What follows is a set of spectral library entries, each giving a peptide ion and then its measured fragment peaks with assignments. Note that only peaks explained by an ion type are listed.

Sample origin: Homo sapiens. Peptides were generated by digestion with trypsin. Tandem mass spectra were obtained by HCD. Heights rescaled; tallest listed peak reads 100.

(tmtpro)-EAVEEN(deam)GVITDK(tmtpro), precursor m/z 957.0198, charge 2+
305.214 29 whole tag
406.262 17 a1
434.257 86 b1
451.320 86 y1
477.298 8 a2
505.294 73 b2
566.346 36 y2
576.366 14 a3
604.362 57 b3
649.383 5 y3-H2O
667.393 62 y3
705.408 11 a4
733.403 58 b4
780.477 33 y4
834.452 7 a5
862.447 52 b5
918.558 8 y6-H2O
936.566 100 y6
948.008 10 parent-H2O++
977.472 85 b6
1006.496 5 a7
1034.488 26 b7
1051.593 40 y7
1105.564 11 a8
1115.556 4 b8-H2O
1133.564 30 b8
1162.623 5 y8-H2O
1180.640 14 y8
1246.641 20 b9
1291.666 8 y9-H2O
1309.671 12 y9
1329.685 4 b10-H2O
1462.718 19 b11
1479.790 10 y11
Chance of being right: 99%

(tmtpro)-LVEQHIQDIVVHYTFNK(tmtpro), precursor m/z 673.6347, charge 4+
110.071 100 immonium H
120.081 3 immonium F
136.075 11 immonium Y
237.135 2 internal-VH
244.093 2 internal-QD
273.135 2 internal-HY-CO
301.129 7 internal-HY
305.216 5 whole tag
357.177 7 internal-VEQ
418.300 7 b1
447.757 2 b5-NH3++
451.321 10 y1
456.269 17 b5++
479.772 2 y5-H2O++
494.235 2 internal-VEQH
512.808 6 b6++
513.312 6 b6++ isotope
517.369 8 b2
557.305 3 y6++
557.803 4 y6++ isotope
565.366 13 y2
576.838 6 b7++
577.341 6 b7++ isotope
625.837 2 b8-NH3++
634.352 39 b8++
646.411 13 b3
682.383 3 b9-NH3++
690.894 17 b9++
691.395 23 b9++ isotope
712.431 13 y3
740.428 14 b10++
740.931 18 b10++ isotope
774.468 31 b4
789.968 3 b11++
790.463 6 b11++ isotope
813.478 16 y4
911.527 3 b5
912.534 4 b5 isotope
976.547 8 y5
1024.608 2 b6
1113.603 4 y6
Chance of being right: 99%

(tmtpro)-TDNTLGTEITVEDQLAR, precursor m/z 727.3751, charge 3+
141.065 10 internal-GT-H2O
159.076 7 internal-GT
173.128 14 internal-TV-CO
175.119 38 y1
197.128 9 internal-TL-H2O
201.123 7 internal-TV
213.087 6 internal-TE-H2O
215.139 11 internal-TL
231.097 9 internal-TE
246.156 11 y2
305.215 13 whole tag
359.240 7 y3
406.262 8 b1
487.297 41 y4
521.289 26 b2
602.324 21 y5
635.331 52 b3
708.385 18 a4
718.365 30 b4-H2O
731.366 43 y6
736.379 100 b4
821.467 9 a5
830.434 38 y7
849.464 29 b5
906.486 18 b6
931.481 71 y8
989.519 9 b7-H2O
1007.531 7 b7
1044.565 27 y9
1045.567 28 y9 isotope
1136.573 11 b8
1173.608 7 y10
1174.609 9 y10 isotope
1331.673 13 y12
1332.681 16 y12 isotope
Chance of being right: 90%

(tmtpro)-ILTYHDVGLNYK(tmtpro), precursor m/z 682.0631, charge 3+
110.071 100 immonium H
136.076 25 immonium Y
253.093 13 internal-HD
305.216 17 whole tag
390.305 8 a1
416.155 4 internal-YHD
418.300 21 b1
451.321 42 y1
466.780 7 b5++
467.283 7 b5++ isotope
524.294 36 b6++
524.795 47 b6++ isotope
531.383 14 b2
614.383 10 y2
632.431 27 b3
728.426 15 y3
767.500 5 a4
777.485 10 b4-H2O
795.494 26 b4
898.536 9 y5
997.598 4 y6
Chance of being right: 99%